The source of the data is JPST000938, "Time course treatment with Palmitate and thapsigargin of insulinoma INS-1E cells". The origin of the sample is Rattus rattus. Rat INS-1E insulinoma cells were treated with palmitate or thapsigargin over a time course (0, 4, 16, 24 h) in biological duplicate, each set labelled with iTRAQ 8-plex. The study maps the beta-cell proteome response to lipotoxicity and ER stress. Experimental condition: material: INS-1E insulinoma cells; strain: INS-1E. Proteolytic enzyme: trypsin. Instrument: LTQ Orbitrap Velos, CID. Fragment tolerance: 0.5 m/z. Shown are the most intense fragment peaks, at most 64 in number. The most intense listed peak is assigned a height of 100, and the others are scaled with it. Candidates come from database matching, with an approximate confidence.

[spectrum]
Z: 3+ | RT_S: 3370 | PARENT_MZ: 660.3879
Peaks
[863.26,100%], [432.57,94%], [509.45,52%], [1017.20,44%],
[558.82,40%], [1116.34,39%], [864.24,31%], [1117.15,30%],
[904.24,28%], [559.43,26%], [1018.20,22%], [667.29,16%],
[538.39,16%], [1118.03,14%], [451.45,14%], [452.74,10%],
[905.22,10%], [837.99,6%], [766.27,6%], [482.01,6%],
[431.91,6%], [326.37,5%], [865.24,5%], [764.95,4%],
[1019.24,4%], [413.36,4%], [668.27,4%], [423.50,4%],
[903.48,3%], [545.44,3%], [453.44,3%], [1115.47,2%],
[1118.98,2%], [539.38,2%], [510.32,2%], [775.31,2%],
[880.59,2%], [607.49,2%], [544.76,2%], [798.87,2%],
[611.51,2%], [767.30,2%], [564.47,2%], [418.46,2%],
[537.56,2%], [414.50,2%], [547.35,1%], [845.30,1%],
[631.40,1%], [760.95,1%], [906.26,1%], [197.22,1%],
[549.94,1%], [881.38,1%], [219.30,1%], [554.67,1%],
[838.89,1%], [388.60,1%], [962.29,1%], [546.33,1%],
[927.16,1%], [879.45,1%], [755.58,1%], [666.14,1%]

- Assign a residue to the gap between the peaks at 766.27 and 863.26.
  Spacing 96.99 -> proline (P), residue mass 97.05.

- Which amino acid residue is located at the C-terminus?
  K = lysine.

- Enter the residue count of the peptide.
  The peptide is 12 residues long.

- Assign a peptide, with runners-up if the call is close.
  (+304.21)-IEDLELVPVESK(+304.21) - confident

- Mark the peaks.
  * 432.57 = y5++
* 452.74 = b5++
* 509.45 = b6++
* 538.39 = y7++ or y2+
* 558.82 = b7++
* 667.29 = y3+
* 668.27 = y3+ iso1
* 764.95 = b11++
* 766.27 = y4+
* 767.30 = y4+ iso1
* 775.31 = b4+
* 863.26 = y5+
* 864.24 = y5+ iso1
* 904.24 = b5+
* 905.22 = b5+ iso1
* 1017.20 = b6+
* 1018.20 = b6+ iso1
* 1116.34 = b7+
* 1117.15 = b7+ iso1

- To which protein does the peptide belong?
  Villin-1 (Vil1, A6JVU7, Rattus norvegicus), residues 405 to 416.

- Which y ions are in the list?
  y3, y4 and y5.

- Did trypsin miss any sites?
  Count: 0.

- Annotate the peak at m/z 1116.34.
  At m/z 1116.34: b7+, corresponding to the first 7 residues (IEDLELV), charge 1+.